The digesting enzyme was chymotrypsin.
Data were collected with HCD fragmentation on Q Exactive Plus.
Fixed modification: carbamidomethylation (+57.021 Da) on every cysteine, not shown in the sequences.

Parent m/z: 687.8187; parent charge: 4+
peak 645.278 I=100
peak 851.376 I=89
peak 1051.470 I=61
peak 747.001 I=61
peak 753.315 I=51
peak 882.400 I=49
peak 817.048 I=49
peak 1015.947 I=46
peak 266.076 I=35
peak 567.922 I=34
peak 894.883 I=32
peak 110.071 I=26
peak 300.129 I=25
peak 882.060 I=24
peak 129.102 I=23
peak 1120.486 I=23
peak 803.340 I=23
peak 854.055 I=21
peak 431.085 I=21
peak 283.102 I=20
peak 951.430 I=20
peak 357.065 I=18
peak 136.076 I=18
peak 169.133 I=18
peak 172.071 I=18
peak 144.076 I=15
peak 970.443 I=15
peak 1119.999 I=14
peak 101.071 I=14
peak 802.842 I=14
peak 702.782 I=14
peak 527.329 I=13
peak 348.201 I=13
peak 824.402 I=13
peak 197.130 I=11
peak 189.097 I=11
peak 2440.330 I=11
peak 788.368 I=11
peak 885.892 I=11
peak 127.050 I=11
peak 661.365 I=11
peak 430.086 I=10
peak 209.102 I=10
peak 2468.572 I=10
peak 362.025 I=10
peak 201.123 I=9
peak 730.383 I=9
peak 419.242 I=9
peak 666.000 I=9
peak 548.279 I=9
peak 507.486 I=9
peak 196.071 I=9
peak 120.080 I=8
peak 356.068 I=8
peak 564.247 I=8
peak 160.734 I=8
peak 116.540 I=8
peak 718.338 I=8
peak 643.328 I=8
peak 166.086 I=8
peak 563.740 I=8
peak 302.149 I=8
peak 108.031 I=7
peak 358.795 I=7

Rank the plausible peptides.
* NGQPIHAELSPVTDFREACCRQY (firm, 99%)

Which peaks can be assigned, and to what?
645.28 -> y9 2+ | 702.78 -> y10 2+ | 753.32 -> y11 2+ | 802.84 -> y12 2+ | 851.38 -> y13 2+ | 567.92 -> y13 3+ | 894.88 -> y14 2+ | 951.43 -> y15 2+ | 1015.95 -> y16 2+ | 1051.47 -> y17 2+ | 1120.00 -> y18 2+ | 747.00 -> y18 3+ | 817.05 -> y20 3+ | 172.07 -> b2 | 300.13 -> b3 | 885.89 -> y14-H2O 2+ | 283.10 -> b3-NH3 | 144.08 -> a2 | 201.12 -> internal LS | 209.10 -> internal HA | 348.20 -> internal PIH | 548.28 -> internal PIHAE | 661.37 -> internal PIHAEL | 101.07 -> Q immonium | 110.07 -> H immonium | 120.08 -> F immonium | 136.08 -> Y immonium | 803.34 -> y12 2+ isotope

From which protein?
Splicing factor U2AF 35 kDa subunit (U2AF1, Q01081), residues 136 to 158.

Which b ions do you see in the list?
b2 and b3.

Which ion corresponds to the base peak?
Peak at m/z 645.278, assigned y9 2+: the last 9 residues (FREACCRQY), charge 2+.